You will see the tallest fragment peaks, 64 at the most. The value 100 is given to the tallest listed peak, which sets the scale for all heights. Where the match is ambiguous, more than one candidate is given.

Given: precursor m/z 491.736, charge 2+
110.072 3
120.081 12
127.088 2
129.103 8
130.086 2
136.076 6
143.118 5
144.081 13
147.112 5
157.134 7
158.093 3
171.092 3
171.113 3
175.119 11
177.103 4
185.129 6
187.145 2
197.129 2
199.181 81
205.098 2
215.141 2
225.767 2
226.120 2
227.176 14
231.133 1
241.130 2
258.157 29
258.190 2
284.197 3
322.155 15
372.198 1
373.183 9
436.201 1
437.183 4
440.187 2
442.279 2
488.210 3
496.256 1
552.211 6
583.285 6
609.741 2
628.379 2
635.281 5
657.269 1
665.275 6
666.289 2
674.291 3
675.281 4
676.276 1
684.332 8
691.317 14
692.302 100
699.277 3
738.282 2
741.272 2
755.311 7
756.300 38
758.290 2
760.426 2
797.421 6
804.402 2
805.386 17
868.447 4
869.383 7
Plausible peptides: {"IIGFDN[+0.9840]M[+15.9949]R": "very strong, 99%"}
Elemental formula: C42H67N11O14S | Calculated mass: 981.4590 Da | Matched intensity: 69% | Bonds covered: 7 of 7 | Order not shown by the fragments: none
Labelled peaks: 692.302 [y6-CH4SO], 199.181 [a2], 756.300 [y6], 258.157 [y2-CH4SO], 805.386 [y7-CH4SO], 322.155 [y2], 227.176 [b2], 120.081 [Imm-F], 175.119 [y1], 373.183 [y3-CH4SO], 869.383 [y7], 552.211 [y4], 635.281 [y5-CH4SO], 437.183 [y3], 699.277 [y5], 284.197 [b3], 488.210 [y4-CH4SO], 158.093 [y1-NH3], 738.282 [y6-H2O]

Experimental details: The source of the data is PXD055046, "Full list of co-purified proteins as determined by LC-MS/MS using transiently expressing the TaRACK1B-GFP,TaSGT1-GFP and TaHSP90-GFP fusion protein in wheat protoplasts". Organism of origin: Triticum aestivum. Proteolytic enzyme: trypsin. MS2 fragmentation method: HCD.